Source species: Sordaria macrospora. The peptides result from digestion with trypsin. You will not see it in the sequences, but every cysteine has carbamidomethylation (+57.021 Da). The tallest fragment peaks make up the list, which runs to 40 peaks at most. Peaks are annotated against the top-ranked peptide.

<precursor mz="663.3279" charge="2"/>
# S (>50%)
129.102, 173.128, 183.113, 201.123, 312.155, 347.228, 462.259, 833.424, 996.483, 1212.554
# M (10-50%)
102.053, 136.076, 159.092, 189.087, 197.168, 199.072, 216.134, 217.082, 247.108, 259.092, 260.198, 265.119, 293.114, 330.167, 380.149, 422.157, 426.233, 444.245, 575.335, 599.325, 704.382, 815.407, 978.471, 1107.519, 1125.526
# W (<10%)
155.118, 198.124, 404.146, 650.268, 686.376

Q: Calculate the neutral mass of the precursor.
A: It is 1324.641 Da, since (m/z − 1.00728) × 2 gives that value.

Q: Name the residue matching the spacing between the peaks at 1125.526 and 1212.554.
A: gap=87.028; residue=serine (S); residue mass=87.032

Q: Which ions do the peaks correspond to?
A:
m/z 260.20: y2 +KL
m/z 347.23: y3 +S
m/z 462.26: y4 +D
m/z 575.34: y5 +L
m/z 704.38: y6 +E
m/z 833.42: y7 +E
m/z 996.48: y8 +Y
m/z 1125.53: y9 +E
m/z 1212.55: y10 +S
m/z 201.12: b2 +LS
m/z 330.17: b3 +E
m/z 444.25: y4-H2O
m/z 686.38: y6-H2O
m/z 815.41: y7-H2O
m/z 978.47: y8-H2O
m/z 1107.52: y9-H2O
m/z 183.11: b2-H2O
m/z 312.16: b3-H2O
m/z 173.13: a2
m/z 189.09: SE-CO internal
m/z 198.12: SK-H2O internal
m/z 199.07: SE-H2O internal
m/z 216.13: SK internal
m/z 217.08: SE internal
m/z 259.09: EE internal
m/z 265.12: EY-CO internal
m/z 293.11: EY internal
m/z 404.15: EYE-H2O internal
m/z 422.16: EYE internal
m/z 102.05: Imm-E
m/z 136.08: Imm-Y

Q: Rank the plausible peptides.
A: LSEYEELDSKL
Chance of being right: 0.99
Runners-up: none close

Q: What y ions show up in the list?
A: y2, y3, y4, y5, y6, y7, y8, y9 and y10.